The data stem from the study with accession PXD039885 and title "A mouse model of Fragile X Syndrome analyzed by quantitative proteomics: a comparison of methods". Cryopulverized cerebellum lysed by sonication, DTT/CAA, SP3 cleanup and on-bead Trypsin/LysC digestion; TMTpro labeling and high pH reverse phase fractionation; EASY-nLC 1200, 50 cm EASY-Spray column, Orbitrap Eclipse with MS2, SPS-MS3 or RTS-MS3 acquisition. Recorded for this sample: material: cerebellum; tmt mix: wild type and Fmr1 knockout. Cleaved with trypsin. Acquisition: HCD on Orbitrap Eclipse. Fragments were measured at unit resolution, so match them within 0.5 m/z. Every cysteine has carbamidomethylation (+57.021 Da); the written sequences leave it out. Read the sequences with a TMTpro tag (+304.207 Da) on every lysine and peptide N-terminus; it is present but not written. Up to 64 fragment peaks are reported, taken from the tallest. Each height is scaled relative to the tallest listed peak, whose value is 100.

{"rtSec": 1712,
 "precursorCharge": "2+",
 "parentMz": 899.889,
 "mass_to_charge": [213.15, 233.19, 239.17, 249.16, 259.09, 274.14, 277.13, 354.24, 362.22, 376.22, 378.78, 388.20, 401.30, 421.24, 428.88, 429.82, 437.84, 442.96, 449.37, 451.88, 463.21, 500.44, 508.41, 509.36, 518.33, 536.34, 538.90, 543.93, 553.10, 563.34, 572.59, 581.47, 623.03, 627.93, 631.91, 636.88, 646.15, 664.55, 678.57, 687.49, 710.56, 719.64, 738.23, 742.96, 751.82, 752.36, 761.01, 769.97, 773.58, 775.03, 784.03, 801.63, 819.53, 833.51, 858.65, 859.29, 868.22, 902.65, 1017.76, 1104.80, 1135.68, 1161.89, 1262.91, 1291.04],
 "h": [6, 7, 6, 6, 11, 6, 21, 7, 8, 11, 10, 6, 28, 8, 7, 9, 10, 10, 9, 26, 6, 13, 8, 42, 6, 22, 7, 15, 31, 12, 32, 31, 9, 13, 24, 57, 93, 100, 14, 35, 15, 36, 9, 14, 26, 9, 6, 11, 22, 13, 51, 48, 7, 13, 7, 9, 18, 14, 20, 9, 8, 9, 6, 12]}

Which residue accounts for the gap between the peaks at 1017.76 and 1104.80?
The step is 87.04; serine (S) has residue mass 87.03 and matches it.

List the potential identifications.
1. GSSQHTDSGEM(ox)EVD | 0.99

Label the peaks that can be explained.
* 233.19 = y2
* 362.22 = y3
* 509.36 = y4
* 1135.68 = y10
* 449.37 = b2
* 536.34 = b3
* 664.55 = b4
* 801.63 = b5
* 902.65 = b6
* 1017.76 = b7
* 1104.80 = b8
* 553.10 = b8++
* 581.47 = b9++
* 646.15 = b10++
* 784.03 = b12++
* 833.51 = b13++
* 518.33 = b3-H2O
* 508.41 = a3
* 773.58 = a5
* 710.56 = y13-H2O++ or b11-H2O++
* 719.64 = y13++ or b11++

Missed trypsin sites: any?
Count: 0.

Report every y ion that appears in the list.
y2, y3, y4 and y10.

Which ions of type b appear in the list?
b2, b3, b4, b5, b6, b7, b8, b9, b10, b12 and b13.

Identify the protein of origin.
Heat shock 70 kDa protein 4L (Hspa4l, P48722), residues 825 to 838.